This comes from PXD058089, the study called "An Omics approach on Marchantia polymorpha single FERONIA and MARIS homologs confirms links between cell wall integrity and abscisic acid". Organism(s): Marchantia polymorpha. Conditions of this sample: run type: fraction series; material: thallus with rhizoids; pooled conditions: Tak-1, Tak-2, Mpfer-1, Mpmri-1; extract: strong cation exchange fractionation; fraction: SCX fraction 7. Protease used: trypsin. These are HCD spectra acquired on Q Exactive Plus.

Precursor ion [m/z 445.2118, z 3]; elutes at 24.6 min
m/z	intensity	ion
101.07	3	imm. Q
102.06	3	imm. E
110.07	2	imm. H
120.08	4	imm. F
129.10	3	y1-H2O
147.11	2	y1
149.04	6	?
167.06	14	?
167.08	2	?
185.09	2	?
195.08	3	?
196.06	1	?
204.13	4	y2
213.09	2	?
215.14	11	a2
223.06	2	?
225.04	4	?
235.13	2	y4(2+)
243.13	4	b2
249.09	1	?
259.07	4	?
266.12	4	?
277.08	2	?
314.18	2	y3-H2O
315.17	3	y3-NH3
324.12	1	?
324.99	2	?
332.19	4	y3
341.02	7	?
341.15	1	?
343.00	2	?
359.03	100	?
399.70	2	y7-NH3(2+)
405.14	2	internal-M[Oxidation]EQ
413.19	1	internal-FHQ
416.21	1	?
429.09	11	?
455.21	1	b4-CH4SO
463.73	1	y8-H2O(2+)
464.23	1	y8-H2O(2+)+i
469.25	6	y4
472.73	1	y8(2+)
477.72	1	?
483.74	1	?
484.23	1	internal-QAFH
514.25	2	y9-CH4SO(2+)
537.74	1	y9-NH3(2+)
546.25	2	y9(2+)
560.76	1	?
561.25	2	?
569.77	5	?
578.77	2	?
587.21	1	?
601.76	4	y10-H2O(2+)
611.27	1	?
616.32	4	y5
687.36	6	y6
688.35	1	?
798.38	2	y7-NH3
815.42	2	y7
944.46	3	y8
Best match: LEM[Oxidation]EQAFHQGK, confident, 99%
Mods: oxidation on M3
Calculated mass: 1332.6132 Da
Mass error: +0.3 ppm
Share of listed intensity explained: 32%
Bond coverage: 9 of 10
Protein's organism: Marchantia polymorpha
Stretches of unproven order: L1-E2